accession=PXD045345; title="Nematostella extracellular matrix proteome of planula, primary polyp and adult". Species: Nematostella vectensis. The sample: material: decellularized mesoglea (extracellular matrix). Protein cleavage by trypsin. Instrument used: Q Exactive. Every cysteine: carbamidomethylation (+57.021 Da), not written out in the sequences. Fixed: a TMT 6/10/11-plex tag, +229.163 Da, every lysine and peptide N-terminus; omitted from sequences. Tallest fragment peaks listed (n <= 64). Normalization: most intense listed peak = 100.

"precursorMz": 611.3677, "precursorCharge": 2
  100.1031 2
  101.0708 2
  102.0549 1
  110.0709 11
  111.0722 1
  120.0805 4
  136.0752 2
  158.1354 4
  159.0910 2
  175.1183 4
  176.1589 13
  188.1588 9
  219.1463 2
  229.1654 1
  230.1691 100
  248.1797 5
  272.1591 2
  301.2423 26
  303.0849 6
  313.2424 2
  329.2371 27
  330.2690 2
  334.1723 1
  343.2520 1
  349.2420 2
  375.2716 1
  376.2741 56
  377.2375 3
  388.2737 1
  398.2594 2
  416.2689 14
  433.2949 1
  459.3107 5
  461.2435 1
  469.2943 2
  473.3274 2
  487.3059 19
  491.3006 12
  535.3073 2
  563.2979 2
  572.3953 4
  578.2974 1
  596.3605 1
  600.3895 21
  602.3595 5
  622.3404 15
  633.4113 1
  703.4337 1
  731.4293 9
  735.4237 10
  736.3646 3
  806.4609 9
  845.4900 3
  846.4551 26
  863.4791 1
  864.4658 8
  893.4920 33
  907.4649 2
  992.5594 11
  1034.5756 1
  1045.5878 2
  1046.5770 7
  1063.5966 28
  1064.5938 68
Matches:
  VSALMDK 0.99
Modified residues: only the fixed ones | Molecular formula: C48[13C]8H98N10[15N]2O15S | Theoretical neutral mass: 1220.7204 Da | Explained intensity: 64% | Bond coverage: 6 of 6 | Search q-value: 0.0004 | Source protein: Charged multivesicular body protein 1b (NEMVEDRAFT_v1g226856, A7S5F7) | Protein positions: 112-118 | Organism: Nematostella vectensis | Order taken from the database: none
Annotated peaks:
376.2741: y1
491.3006: y2
622.3404: y3
735.4237: y4
806.4609: y5
893.4920: y6
329.2371: b1
416.2689: b2
487.3059: b3
600.3895: b4
731.4293: b5
846.4551: b6
398.2594: b2-H2O
469.2943: b3-H2O
301.2423: a1
388.2737: a2
459.3107: a3
572.3953: a4
703.4337: a5
602.3595: p-H2O(2+)
272.1591: internal-SAL
230.1691: tag ion